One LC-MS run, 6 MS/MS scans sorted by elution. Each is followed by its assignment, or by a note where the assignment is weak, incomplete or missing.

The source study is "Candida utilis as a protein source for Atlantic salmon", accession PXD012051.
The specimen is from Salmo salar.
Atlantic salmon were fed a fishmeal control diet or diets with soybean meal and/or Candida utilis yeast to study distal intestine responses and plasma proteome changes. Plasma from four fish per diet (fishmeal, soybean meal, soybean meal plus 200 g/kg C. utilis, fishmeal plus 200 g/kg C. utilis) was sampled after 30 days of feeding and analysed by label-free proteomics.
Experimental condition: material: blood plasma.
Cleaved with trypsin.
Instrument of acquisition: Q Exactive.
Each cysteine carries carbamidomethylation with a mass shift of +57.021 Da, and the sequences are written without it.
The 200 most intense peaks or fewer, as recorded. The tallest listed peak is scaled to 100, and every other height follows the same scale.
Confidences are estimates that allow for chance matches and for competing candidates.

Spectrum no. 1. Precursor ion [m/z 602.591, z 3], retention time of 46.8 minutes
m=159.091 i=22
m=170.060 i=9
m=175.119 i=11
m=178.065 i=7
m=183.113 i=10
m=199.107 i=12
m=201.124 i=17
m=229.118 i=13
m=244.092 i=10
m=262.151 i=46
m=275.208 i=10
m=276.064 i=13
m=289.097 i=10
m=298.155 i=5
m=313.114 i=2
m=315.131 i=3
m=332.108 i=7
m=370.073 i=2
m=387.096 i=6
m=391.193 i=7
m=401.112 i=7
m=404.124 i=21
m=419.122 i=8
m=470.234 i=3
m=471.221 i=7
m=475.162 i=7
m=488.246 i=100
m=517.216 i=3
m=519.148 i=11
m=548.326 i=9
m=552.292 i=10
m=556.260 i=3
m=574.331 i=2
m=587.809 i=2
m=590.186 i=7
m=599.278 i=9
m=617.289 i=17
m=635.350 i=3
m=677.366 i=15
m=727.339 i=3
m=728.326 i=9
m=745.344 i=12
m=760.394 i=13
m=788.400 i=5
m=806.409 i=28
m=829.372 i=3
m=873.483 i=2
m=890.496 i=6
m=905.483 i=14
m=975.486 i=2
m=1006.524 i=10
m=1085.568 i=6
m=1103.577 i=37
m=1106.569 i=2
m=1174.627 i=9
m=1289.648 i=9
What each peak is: nothing assigned
Hits: no reliable match

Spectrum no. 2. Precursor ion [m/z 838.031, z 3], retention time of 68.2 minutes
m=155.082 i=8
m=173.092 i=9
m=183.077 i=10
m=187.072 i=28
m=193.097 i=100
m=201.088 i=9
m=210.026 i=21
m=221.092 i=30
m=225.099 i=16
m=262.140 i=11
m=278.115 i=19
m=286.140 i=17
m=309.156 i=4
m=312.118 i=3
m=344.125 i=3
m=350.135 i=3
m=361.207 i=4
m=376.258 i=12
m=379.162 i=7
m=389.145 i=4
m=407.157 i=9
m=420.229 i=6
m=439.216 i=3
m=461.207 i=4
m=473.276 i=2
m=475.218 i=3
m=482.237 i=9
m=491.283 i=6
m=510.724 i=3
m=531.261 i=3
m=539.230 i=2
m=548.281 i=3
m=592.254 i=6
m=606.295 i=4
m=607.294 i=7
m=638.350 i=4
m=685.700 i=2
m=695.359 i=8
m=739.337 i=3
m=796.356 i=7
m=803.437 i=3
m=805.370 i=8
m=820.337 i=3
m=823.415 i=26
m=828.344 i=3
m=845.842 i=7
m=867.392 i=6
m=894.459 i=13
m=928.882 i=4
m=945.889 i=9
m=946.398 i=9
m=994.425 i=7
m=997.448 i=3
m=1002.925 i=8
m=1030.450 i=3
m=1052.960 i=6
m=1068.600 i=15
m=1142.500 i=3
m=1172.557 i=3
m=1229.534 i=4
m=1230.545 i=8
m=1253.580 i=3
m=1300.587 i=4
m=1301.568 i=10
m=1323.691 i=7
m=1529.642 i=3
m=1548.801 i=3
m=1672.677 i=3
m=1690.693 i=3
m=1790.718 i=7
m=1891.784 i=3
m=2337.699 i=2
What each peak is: nothing assigned
Hits: no confident match

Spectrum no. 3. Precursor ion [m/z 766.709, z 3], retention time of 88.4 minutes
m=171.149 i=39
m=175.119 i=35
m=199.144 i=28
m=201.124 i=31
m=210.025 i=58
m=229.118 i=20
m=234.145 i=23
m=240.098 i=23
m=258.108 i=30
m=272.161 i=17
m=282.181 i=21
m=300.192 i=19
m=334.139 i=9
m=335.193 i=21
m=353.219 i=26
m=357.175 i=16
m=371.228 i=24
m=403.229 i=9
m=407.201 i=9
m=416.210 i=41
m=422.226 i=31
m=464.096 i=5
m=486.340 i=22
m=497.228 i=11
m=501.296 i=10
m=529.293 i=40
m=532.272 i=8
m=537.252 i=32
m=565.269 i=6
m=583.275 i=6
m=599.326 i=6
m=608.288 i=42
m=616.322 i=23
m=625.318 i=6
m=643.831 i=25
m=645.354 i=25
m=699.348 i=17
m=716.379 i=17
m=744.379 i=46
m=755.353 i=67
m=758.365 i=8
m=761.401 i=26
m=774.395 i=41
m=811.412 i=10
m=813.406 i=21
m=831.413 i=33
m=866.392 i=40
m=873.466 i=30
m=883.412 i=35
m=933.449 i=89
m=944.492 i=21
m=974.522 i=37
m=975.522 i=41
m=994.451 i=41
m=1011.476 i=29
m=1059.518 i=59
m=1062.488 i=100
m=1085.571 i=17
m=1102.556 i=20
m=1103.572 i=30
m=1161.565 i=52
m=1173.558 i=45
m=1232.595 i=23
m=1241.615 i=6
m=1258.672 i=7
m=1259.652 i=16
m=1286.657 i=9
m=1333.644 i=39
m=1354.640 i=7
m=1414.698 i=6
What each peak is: nothing assigned
Hits: unknown

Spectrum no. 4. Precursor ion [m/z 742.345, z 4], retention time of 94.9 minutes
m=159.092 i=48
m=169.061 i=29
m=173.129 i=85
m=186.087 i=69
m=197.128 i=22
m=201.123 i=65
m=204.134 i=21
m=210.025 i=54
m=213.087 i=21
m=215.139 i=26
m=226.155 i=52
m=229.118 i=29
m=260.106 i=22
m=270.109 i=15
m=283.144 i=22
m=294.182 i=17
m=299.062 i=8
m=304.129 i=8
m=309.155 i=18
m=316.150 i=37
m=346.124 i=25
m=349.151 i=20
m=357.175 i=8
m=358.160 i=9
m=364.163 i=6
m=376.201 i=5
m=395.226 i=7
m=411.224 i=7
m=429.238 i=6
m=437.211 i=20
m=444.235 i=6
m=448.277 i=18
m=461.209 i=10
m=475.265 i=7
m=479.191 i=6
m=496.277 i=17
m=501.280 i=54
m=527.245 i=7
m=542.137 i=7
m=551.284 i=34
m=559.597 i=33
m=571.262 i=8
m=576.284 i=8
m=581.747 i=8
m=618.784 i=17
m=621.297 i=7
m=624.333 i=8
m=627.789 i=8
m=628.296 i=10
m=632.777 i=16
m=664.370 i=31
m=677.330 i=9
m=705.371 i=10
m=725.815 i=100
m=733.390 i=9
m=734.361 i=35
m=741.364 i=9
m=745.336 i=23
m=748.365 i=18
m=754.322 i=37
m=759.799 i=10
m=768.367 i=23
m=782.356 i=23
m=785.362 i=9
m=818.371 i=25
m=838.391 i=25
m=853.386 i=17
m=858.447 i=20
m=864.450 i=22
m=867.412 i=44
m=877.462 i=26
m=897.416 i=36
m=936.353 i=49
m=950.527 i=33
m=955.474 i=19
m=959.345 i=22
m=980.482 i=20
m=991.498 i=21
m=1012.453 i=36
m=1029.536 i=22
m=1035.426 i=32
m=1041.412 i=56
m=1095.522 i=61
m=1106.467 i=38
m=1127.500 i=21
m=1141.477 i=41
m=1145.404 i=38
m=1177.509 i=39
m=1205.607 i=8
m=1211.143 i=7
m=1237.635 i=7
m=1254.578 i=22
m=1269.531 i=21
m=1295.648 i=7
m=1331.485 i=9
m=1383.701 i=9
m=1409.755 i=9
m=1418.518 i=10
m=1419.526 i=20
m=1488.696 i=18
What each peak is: nothing assigned
Hits: no reliable match

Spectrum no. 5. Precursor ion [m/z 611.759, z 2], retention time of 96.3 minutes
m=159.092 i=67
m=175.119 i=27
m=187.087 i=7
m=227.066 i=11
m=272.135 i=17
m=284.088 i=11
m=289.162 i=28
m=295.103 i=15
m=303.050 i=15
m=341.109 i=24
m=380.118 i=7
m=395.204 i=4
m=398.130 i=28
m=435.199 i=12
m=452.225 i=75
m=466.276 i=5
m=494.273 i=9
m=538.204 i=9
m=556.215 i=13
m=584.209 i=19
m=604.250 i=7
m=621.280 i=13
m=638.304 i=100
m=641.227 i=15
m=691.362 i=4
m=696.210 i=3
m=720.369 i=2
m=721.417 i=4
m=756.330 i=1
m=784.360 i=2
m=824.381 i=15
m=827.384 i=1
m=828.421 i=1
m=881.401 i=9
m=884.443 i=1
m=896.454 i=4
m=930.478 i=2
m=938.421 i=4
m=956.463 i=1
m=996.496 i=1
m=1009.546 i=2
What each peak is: nothing assigned
Hits: unknown

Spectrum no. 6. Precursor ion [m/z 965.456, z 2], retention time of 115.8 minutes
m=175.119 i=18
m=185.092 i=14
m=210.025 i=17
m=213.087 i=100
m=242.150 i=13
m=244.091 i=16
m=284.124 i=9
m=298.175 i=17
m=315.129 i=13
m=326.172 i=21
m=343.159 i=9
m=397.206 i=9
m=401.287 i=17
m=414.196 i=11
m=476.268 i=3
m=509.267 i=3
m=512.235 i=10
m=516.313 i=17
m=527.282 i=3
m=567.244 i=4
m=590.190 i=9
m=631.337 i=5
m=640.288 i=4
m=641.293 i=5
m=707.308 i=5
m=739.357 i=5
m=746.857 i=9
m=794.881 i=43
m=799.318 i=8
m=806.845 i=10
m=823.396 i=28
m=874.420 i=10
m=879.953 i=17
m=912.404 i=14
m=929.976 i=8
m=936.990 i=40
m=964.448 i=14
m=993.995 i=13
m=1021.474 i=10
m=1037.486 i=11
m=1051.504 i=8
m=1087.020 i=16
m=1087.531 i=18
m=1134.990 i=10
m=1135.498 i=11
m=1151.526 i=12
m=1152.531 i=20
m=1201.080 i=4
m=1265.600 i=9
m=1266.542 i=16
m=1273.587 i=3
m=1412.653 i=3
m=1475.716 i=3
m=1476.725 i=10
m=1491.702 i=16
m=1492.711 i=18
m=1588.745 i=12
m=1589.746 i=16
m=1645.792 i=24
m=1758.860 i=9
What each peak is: nothing assigned
Hits: not identified